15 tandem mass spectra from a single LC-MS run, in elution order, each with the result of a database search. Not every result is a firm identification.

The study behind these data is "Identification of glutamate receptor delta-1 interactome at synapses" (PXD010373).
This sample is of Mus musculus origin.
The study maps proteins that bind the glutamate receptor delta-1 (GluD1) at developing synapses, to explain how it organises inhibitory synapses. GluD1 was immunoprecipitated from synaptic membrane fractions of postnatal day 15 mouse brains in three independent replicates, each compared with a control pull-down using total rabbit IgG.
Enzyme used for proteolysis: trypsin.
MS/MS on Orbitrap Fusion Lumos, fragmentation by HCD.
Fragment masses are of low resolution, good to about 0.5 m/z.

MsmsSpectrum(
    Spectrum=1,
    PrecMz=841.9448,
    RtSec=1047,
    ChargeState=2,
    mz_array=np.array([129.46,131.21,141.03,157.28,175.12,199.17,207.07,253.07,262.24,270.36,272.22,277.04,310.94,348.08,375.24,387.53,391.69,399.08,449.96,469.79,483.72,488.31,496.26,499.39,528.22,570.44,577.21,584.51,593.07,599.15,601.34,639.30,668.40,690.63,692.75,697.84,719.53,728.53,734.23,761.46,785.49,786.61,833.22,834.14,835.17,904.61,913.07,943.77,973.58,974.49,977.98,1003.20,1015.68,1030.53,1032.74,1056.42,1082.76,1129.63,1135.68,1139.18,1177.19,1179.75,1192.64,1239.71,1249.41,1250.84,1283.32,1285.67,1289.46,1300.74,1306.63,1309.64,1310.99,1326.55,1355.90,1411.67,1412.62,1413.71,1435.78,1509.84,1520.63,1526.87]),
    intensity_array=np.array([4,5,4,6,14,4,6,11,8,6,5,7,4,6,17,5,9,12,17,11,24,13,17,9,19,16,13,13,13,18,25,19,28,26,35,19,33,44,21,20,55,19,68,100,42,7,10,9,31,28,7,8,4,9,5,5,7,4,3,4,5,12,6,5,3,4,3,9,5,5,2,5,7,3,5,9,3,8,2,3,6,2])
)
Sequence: RLEESQGGPKPETVR
Probability correct: 99%
Peak identities:
175.12 → y1
375.24 → y3
601.34 → y5
1413.71 → y13
1526.87 → y14
270.36 → b2
399.08 → b3
528.22 → b4
1082.76 → b10
1179.75 → b11
1509.84 → y14-NH3
253.07 → b2-NH3
833.22 → precursor-H2O 2+

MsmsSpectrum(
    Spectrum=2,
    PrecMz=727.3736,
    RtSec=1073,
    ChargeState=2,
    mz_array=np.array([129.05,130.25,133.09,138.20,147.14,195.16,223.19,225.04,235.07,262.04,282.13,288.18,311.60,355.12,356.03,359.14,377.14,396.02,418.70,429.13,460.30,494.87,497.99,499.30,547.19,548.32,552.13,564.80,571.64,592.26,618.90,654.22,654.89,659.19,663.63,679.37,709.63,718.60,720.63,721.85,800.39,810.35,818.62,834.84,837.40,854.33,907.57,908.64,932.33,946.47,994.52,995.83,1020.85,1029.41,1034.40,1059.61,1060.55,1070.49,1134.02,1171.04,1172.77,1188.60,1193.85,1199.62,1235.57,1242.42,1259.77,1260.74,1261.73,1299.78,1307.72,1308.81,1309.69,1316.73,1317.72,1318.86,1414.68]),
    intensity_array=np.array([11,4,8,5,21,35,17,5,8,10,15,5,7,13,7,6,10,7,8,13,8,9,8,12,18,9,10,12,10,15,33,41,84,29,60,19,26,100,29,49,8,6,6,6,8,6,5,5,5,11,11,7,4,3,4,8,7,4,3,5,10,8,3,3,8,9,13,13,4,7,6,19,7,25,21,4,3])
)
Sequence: HGSILNRESPTDK
Probability correct: 99%
Peak identities:
147.14 → y1
262.04 → y2
460.30 → y4
547.19 → y5
946.47 → y8
1059.61 → y9
1172.77 → y10
1259.77 → y11
1316.73 → y12
195.16 → b2
282.13 → b3
907.57 → b8
994.52 → b9
497.99 → b9 2+
1307.72 → b12
654.22 → b12 2+
129.05 → y1-H2O
1299.78 → y12-NH3
377.14 → b4-H2O
659.19 → y12 2+ or y6-NH3
718.60 → precursor-H2O 2+
1060.55 → y9 M+1
1317.72 → y12 M+1

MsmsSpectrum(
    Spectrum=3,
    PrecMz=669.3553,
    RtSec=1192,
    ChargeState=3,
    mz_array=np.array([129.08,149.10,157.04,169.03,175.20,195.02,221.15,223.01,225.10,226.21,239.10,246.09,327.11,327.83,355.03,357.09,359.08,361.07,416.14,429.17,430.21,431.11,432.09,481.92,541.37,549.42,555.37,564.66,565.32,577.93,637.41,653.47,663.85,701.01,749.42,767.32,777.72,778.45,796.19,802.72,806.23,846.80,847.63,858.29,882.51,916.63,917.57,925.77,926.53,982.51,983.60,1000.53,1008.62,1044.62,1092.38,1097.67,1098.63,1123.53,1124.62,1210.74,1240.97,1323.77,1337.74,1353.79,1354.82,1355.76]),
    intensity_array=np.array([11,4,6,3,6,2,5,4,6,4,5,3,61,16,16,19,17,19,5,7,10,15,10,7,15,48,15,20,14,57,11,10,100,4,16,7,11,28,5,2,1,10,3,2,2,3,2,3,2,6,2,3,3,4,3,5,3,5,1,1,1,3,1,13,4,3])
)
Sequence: RRGAPDLPVNQEEKPGSR
Probability correct: 99%
Peak identities:
175.20 → y1
416.14 → y4
1044.62 → y9
1353.79 → y12
565.32 → y16 3+
925.77 → y17 2+
221.15 → b4 2+
653.47 → b6
327.11 → b6 2+
481.92 → b9 2+
796.19 → b14 2+
749.42 → b7-NH3
129.08 → a1
1354.82 → y12 M+1

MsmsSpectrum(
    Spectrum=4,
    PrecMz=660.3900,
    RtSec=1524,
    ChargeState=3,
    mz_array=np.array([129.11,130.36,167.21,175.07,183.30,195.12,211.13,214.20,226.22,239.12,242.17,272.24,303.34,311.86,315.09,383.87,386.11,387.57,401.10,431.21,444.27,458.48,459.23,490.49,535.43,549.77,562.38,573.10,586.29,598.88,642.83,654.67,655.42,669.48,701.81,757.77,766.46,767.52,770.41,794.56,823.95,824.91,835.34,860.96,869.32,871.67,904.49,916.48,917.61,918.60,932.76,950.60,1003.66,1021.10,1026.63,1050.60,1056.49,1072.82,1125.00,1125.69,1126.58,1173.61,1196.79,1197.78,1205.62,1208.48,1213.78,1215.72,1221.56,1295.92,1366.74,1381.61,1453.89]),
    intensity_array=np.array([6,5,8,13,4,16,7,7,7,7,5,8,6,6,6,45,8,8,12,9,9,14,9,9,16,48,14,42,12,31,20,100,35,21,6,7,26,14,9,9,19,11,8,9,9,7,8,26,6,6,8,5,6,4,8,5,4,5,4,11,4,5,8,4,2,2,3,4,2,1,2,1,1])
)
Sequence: QLSLHKQPPALPPKPTAR
Probability correct: 90%
Peak identities:
175.07 → y1
444.27 → y4
669.48 → y6
766.46 → y7
383.87 → y7 2+
950.60 → y9
573.10 → y11 2+
869.32 → y16 2+
242.17 → b2
835.34 → b7
1213.78 → b11
562.38 → b5-NH3
214.20 → a2
904.49 → a8
860.96 → y16-NH3 2+ or y16-H2O 2+
654.67 → precursor-H2O 3+
767.52 → y7 M+1

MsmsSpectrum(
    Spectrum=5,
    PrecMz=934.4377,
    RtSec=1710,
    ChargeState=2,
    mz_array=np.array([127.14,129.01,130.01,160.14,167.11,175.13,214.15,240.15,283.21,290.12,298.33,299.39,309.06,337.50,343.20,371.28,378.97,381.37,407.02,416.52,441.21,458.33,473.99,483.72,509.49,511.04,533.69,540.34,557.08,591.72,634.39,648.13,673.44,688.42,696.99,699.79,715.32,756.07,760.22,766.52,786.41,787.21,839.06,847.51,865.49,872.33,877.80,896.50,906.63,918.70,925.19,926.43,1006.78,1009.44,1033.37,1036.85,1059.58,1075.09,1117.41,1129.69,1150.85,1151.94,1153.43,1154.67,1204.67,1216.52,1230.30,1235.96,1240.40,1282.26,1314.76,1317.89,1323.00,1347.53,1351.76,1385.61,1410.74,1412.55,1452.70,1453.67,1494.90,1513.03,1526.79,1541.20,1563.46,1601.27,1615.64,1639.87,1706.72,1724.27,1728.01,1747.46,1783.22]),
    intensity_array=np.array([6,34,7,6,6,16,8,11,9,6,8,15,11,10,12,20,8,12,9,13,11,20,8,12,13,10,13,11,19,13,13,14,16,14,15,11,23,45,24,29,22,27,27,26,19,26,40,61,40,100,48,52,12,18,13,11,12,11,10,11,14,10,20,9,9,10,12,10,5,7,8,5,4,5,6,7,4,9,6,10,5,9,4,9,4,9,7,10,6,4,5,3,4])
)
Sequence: WRDAADAEEAHAEGLAR
Probability correct: 90%
Peak identities:
175.13 → y1
416.52 → y4
1153.43 → y11
1410.74 → y14
343.20 → b2
458.33 → b3
715.32 → b6
786.41 → b7
1452.70 → b13
847.51 → b16 2+
441.21 → b3-NH3
925.19 → precursor-H2O 2+

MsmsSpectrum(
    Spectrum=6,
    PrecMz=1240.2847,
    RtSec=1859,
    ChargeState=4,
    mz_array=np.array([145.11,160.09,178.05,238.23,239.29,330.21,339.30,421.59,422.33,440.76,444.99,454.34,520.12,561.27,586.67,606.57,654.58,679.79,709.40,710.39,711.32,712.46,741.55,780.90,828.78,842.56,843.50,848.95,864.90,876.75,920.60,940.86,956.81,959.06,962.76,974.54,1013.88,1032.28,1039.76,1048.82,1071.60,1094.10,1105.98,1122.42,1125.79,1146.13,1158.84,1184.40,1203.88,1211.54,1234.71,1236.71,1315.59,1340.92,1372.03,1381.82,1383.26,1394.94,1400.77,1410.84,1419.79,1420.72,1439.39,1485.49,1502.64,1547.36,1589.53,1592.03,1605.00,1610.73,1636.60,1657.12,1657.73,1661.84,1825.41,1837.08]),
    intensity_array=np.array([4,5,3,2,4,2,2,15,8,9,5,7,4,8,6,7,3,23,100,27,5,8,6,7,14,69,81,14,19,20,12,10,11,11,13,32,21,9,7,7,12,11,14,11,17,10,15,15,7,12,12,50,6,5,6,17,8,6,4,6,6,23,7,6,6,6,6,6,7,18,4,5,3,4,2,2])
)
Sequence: not identified

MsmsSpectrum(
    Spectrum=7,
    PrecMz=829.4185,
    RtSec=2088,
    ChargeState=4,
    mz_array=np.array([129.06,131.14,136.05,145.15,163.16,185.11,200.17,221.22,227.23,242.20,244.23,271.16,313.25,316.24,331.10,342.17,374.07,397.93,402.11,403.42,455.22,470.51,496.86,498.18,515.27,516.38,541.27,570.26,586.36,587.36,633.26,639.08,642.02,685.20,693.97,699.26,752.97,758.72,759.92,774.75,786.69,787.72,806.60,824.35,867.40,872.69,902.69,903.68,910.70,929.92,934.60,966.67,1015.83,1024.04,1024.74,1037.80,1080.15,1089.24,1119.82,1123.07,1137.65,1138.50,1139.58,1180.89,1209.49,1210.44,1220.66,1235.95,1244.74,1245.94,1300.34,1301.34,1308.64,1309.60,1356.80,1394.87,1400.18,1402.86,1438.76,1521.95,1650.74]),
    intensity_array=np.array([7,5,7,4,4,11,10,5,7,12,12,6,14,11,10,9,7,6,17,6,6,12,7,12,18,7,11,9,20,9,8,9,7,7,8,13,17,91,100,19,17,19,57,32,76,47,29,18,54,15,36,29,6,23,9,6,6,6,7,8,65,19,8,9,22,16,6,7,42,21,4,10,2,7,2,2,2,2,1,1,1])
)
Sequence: MAQALALQAGSPEDGAPPRGSESTPDSLHKAPK
Probability correct: 99%
Peak identities:
244.23 → y2
496.86 → y9 2+
1309.60 → y12
902.69 → y17 2+
966.67 → y19 2+
1024.04 → y20 2+
758.72 → y22 3+
787.72 → y23 3+
1209.49 → y24 2+
806.60 → y24 3+
1244.74 → y25 2+
872.69 → y26 3+
910.70 → y27 3+
934.60 → y28 3+
331.10 → b3
402.11 → b4
515.27 → b5
586.36 → b6
699.26 → b7
129.06 → y1-H2O
227.23 → y2-NH3
185.11 → b2-H2O
313.25 → b3-H2O
498.18 → b5-NH3
1180.89 → y23 2+ or y11
516.38 → b5 M+1
587.36 → b6 M+1

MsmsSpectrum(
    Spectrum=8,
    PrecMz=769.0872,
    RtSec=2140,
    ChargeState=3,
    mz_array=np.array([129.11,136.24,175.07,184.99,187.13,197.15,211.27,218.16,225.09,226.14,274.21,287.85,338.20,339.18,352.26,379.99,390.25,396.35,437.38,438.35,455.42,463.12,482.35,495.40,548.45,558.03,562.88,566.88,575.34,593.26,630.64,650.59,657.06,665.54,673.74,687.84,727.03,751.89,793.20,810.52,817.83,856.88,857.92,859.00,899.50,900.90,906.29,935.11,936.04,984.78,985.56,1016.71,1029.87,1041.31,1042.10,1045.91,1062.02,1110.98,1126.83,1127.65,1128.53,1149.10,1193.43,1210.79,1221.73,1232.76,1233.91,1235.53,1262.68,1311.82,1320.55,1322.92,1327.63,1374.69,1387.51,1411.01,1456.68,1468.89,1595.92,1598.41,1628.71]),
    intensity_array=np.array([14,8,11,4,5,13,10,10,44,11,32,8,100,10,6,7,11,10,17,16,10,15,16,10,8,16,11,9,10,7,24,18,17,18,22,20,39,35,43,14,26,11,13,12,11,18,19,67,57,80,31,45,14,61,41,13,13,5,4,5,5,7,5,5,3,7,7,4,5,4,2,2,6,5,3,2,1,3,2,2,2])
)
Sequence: SHLVGVKPVEADRANMVVEVR
Probability correct: 99%
Peak identities:
175.07 → y1
274.21 → y2
630.64 → y11 2+
793.20 → y14 2+
856.88 → y15 2+
906.29 → y16 2+
935.11 → y17 2+
984.78 → y18 2+
657.06 → y18 3+
1041.31 → y19 2+
225.09 → b2
338.20 → b3
437.38 → b4
593.26 → b6
1232.76 → b12
1016.71 → b19 2+
575.34 → b6-H2O
197.15 → a2
899.50 → y8-H2O or b9-H2O
1233.91 → b12 M+1

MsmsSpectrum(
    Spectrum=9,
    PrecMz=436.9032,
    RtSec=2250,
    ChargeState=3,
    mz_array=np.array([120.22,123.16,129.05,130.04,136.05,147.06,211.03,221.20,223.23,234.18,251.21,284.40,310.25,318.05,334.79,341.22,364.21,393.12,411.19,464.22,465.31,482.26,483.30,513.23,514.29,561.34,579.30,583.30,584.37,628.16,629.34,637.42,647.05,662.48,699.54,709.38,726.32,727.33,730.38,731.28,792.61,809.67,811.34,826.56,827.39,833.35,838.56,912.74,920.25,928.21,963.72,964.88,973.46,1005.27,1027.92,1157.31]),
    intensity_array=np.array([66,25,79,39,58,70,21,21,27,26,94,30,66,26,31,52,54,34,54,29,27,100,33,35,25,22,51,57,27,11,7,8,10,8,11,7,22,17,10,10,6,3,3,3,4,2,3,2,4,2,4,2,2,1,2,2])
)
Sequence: LHLTNFTATYK
Probability correct: 99%
Peak identities:
147.06 → y1
310.25 → y2
411.19 → y3
482.26 → y4
583.30 → y5
730.38 → y6
251.21 → b2
364.21 → b3
579.30 → b5
726.32 → b6
827.39 → b7
129.05 → y1-H2O
561.34 → b5-H2O
709.38 → b6-NH3
223.23 → a2
464.22 → y4-H2O or y8-H2O 2+
120.22 → immonium F
136.05 → immonium Y
483.30 → y4 M+1
584.37 → y5 M+1

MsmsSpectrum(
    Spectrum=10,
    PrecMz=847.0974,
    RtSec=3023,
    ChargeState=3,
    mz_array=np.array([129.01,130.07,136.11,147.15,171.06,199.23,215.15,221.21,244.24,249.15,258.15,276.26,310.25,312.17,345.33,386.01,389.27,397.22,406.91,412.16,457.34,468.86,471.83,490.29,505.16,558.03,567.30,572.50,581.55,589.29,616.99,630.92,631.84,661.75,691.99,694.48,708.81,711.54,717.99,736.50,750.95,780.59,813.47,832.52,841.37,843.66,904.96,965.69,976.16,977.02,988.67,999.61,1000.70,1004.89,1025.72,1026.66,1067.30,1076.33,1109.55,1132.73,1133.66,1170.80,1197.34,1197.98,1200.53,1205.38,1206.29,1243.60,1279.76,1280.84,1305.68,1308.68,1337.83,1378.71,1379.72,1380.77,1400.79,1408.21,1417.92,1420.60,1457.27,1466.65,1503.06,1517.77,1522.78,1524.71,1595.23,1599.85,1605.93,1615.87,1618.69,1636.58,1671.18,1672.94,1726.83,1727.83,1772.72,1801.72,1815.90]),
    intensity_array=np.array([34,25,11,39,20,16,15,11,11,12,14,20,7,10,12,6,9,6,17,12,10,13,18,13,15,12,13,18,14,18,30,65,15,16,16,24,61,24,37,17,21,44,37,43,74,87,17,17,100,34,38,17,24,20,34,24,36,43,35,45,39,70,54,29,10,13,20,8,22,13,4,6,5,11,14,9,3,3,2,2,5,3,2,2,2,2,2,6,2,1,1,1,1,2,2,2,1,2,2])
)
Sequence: ARRQNGEEGYVPTTYIDVTLEK
Probability correct: 90%
Peak identities:
147.15 → y1
276.26 → y2
389.27 → y3
490.29 → y4
589.29 → y5
1279.76 → y11
1378.71 → y12
406.91 → b7 2+
581.55 → b10 2+
630.92 → b11 2+
780.59 → b14 2+
976.16 → b17 2+
1025.72 → b18 2+
1076.33 → b19 2+
717.99 → b19 3+
1132.73 → b20 2+
1197.34 → b21 2+
129.01 → y1-H2O
258.15 → y2-H2O
1067.30 → b19-H2O 2+
841.37 → precursor-H2O 3+
136.11 → immonium Y
1280.84 → y11 M+1

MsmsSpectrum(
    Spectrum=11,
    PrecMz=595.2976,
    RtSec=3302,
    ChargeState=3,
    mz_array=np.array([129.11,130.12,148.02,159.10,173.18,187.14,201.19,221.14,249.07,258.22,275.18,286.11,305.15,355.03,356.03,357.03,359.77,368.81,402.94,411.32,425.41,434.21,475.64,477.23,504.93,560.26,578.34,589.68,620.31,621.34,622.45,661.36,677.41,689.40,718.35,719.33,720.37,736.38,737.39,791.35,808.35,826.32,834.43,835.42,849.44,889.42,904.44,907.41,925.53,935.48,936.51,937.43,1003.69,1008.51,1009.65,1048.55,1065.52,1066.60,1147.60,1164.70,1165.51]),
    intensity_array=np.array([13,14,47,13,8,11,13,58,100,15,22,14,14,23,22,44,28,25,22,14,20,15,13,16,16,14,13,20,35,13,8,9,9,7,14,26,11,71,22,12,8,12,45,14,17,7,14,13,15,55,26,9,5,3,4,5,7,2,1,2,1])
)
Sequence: HHLFSNITDVWEASK
Probability correct: 99%
Peak identities:
305.15 → y3
434.21 → y4
620.31 → y5
834.43 → y7
935.48 → y8
1048.55 → y9
275.18 → b2
736.38 → b6
368.81 → b6 2+
849.44 → b7
425.41 → b7 2+
475.64 → b8 2+
1065.52 → b9
1164.70 → b10
129.11 → y1-H2O
130.12 → y1-NH3
718.35 → b6-H2O
1147.60 → b10-NH3
719.33 → y6 or b6-NH3
589.68 → precursor-H2O 3+
159.10 → immonium W
621.34 → y5 M+1
737.39 → b6 M+1
835.42 → y7 M+1
936.51 → y8 M+1
1066.60 → b9 M+1
1165.51 → b10 M+1

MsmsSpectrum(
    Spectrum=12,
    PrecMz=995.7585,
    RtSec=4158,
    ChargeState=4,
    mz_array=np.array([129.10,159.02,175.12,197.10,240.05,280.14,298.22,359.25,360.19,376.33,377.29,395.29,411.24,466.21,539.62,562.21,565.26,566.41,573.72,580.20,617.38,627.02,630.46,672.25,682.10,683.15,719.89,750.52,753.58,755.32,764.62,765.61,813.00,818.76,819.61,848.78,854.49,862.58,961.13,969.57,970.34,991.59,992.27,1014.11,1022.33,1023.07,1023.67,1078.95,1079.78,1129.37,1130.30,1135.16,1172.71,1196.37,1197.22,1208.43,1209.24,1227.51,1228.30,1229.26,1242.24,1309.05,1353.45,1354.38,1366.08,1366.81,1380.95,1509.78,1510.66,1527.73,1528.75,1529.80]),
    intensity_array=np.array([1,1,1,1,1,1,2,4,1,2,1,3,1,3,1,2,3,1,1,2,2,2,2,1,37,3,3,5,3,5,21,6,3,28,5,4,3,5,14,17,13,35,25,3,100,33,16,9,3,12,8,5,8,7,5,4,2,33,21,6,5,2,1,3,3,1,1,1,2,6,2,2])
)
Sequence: EQHANGALKEGDGGYPVTIPGPHLPVSEERWALDALR
Probability correct: 90%
Peak identities:
359.25 → y3
565.26 → y9 2+
1022.33 → y18 2+
682.10 → y18 3+
1078.95 → y19 2+
1129.37 → y20 2+
1227.51 → y22 2+
818.76 → y22 3+
1366.08 → y25 2+
395.29 → b3
466.21 → b4
580.20 → b5
1527.73 → b15
764.62 → b15 2+
862.58 → b17 2+
969.57 → b19 2+
991.59 → precursor-H2O 4+
360.19 → y3 M+1
1528.75 → b15 M+1

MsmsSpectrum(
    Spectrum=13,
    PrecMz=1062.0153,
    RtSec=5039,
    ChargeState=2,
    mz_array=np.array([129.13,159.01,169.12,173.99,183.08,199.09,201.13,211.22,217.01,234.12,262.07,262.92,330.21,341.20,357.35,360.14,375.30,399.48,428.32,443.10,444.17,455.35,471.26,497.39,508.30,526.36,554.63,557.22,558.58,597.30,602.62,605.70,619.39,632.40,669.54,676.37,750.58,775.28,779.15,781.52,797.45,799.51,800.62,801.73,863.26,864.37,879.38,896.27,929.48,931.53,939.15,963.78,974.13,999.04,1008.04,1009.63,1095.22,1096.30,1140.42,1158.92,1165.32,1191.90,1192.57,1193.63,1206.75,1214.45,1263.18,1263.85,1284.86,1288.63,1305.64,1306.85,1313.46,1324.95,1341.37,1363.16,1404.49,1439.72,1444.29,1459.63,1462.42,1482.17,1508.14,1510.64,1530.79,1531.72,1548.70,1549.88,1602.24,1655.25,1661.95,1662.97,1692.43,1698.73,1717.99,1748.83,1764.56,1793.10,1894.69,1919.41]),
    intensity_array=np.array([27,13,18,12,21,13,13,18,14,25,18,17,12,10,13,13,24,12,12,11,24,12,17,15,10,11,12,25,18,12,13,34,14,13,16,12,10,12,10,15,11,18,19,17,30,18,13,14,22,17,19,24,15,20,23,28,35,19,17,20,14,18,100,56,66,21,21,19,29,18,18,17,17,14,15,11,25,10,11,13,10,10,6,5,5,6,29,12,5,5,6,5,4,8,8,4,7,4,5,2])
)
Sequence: NFISLDQLPMTPQYNEGR
Probability correct: 90%
Peak identities:
863.26 → y7
1095.22 → y9
1192.57 → y10
1305.64 → y11
1548.70 → y13
1661.95 → y14
1748.83 → y15
262.07 → b2
375.30 → b3
931.53 → b8
1288.63 → y11-NH3
1530.79 → y13-H2O
1531.72 → y13-NH3
444.17 → b4-H2O
557.22 → b5-H2O
234.12 → a2
864.37 → y7 M+1
1096.30 → y9 M+1
1193.63 → y10 M+1
1549.88 → y13 M+1
1662.97 → y14 M+1

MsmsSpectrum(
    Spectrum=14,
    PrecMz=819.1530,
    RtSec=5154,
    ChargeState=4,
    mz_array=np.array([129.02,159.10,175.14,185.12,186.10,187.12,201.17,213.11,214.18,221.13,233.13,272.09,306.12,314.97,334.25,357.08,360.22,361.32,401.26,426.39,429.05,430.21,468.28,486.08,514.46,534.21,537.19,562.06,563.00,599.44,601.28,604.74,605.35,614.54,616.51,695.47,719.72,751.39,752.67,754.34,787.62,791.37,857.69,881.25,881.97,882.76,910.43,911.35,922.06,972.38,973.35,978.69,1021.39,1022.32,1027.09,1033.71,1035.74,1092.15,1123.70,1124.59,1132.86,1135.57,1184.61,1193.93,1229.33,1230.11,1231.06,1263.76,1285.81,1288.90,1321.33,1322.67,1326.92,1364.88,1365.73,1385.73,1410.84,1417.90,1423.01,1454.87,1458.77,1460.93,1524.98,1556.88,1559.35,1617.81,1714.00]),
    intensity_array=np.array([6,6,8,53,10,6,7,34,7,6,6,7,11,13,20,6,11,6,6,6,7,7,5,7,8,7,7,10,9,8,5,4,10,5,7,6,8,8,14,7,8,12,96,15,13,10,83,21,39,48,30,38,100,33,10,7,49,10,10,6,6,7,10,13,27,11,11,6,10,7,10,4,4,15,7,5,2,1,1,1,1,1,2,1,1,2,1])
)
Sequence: VIFWSALAETDHLNGDLKEEVDSVAGDTNK
Probability correct: 98%
Peak identities:
534.21 → y5
605.35 → y6
791.37 → y8
1263.76 → y12
1193.93 → y22 2+
1229.33 → y23 2+
1321.33 → y25 2+
881.25 → y25 3+
1364.88 → y26 2+
910.43 → y26 3+
972.38 → y27 3+
213.11 → b2
360.22 → b3
129.02 → y1-H2O
185.12 → a2
857.69 → y24 3+ or b23 3+
1021.39 → y19 2+ or y28 3+
1184.61 → b21 2+ or y22-H2O 2+
1285.81 → y24 2+ or b23 2+
159.10 → immonium W

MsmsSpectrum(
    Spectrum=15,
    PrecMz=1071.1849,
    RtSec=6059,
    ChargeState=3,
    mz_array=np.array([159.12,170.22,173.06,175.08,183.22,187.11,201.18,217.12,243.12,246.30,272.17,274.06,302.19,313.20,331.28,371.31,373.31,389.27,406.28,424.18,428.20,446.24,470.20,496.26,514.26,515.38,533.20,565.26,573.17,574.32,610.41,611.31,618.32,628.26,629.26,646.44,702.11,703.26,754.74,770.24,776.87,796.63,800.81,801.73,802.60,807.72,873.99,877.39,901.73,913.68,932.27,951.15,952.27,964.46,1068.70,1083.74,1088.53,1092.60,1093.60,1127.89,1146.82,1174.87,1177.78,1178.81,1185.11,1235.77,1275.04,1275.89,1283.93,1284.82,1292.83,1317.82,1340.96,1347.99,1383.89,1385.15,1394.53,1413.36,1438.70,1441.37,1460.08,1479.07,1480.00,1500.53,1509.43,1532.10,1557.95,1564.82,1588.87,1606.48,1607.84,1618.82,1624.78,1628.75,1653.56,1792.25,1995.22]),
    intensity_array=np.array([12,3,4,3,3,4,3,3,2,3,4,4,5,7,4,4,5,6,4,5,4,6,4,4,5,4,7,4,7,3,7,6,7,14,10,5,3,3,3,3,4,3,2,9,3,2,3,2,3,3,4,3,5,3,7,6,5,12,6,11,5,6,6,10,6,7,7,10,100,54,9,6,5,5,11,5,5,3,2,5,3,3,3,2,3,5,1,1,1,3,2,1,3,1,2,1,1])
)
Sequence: GSWDSLPDTSSTDRLDSVSIGSFLDTVTPR
Probability correct: 99%
Peak identities:
175.08 → y1
272.17 → y2
373.31 → y3
187.11 → y3 2+
1092.60 → y10
1292.83 → y12
932.27 → y17 2+
1083.74 → y20 2+
1177.78 → y22 2+
1283.93 → y24 2+
1383.89 → y26 2+
1441.37 → y27 2+
331.28 → b3
446.24 → b4
533.20 → b5
646.44 → b6
1618.82 → b15
313.20 → b3-H2O
428.20 → b4-H2O
628.26 → b6-H2O
801.73 → y7 or b15-NH3 2+
159.12 → immonium W
1093.60 → y10 M+1